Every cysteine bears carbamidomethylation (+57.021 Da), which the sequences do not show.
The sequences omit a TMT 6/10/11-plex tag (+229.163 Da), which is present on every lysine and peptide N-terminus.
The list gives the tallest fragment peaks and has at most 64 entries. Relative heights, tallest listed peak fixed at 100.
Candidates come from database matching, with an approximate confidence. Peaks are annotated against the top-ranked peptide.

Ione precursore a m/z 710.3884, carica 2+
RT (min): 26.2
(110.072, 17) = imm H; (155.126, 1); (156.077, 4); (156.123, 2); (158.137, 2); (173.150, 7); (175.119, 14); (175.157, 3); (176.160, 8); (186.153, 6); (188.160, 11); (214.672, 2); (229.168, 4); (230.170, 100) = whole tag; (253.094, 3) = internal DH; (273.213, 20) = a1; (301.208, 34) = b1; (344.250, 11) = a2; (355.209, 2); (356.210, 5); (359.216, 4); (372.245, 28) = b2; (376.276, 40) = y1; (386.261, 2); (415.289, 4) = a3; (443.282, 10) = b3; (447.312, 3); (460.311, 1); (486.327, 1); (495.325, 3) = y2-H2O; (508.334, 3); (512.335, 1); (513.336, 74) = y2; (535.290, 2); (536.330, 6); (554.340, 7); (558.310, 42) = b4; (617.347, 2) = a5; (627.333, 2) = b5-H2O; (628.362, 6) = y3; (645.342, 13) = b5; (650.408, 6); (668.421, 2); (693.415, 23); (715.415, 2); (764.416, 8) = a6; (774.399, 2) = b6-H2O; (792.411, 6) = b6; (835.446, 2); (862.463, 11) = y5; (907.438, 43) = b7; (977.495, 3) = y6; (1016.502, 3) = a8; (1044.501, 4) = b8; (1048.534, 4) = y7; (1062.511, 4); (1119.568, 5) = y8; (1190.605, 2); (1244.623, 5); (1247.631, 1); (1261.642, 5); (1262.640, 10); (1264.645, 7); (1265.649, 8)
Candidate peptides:
1. AAADSFDHK (near certain)
Mods: only the fixed ones
Molecular formula: C57[13C]8H100N14[15N]2O19
Precursor mass error: +4.4 ppm
Share of listed intensity explained: 74%
Organism: Mus musculus
Residues the ladder does not order: none

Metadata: This one is from Mus musculus. Conditions of this sample: material: skeletal muscle. enzyme=trypsin. Instrument used: Q Exactive HF.